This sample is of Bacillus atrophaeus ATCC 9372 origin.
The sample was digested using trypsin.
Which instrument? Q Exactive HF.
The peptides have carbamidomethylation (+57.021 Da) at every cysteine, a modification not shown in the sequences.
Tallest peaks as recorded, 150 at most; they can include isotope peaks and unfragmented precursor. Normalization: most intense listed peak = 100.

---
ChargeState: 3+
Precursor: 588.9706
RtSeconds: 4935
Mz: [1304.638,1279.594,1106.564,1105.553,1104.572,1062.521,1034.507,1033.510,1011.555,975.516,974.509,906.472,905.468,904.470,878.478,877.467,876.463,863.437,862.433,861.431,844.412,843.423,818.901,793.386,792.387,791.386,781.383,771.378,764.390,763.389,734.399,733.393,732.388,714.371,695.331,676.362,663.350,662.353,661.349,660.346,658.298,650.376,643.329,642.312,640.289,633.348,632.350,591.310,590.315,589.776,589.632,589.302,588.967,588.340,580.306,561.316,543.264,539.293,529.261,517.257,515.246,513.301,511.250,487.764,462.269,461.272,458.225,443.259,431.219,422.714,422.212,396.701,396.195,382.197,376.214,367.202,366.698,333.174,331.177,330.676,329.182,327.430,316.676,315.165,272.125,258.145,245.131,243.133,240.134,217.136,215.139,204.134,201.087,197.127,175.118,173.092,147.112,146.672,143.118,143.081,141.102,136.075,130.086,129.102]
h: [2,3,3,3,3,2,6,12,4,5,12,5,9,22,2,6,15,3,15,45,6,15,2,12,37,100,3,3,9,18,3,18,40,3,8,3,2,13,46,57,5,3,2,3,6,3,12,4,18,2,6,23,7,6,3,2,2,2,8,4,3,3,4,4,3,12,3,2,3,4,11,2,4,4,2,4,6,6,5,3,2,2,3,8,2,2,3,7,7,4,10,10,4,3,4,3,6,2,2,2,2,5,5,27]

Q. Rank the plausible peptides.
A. DRIGFAMIEAAEKEGK (confidence 99%)

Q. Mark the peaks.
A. 129.102 is y1-H2O | 130.086 is y1-NH3 | 143.081 is internal AA | 147.112 is y1 | 173.092 is internal EA-CO | 201.087 is internal EA | 204.134 is y2 | 215.139 is internal IE-CO | 217.136 is internal MI-CO | 240.134 is internal EK-H2O | 243.133 is internal IE | 245.131 is internal MI | 258.145 is internal EK | 272.125 is internal EAA | 315.165 is y3-H2O | 329.182 is internal AEK | 330.676 is b6(2+) | 331.177 is y6(2+) | 333.174 is y3 | 366.698 is y7(2+) | 367.202 is y7(2+)+i | 396.195 is b7(2+) | 422.212 is y8-H2O(2+) | 422.714 is y8-H2O(2+)+i | 431.219 is y8(2+) | 443.259 is y4-H2O | 458.225 is internal AEKE | 461.272 is y4 | 487.764 is y9(2+) | 517.257 is b9(2+) | 588.967 is parent(3+) | 632.350 is a6 | 633.348 is a6+i | 660.346 is b6 | 661.349 is b6+i | 662.353 is b6+2i | 714.371 is y7-H2O | 732.388 is y7 | 733.393 is y7+i | 734.399 is y7+2i | 763.389 is a7 | 764.390 is a7+i | 781.383 is b14(2+) | 791.386 is b7 | 792.387 is b7+i | 793.386 is b7+2i | 843.423 is y8-H2O | 844.412 is y8-NH3 | 861.431 is y8 | 862.433 is y8+i | 863.437 is y8+2i | 904.470 is b8 | 905.468 is b8+i | 906.472 is b8+2i | 974.509 is y9 | 975.516 is y9+i | 1033.510 is b9 | 1034.507 is b9+i | 1105.553 is y10 | 1106.564 is y10+i | 1304.638 is b12

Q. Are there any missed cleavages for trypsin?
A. missed=2; after R2 and K13.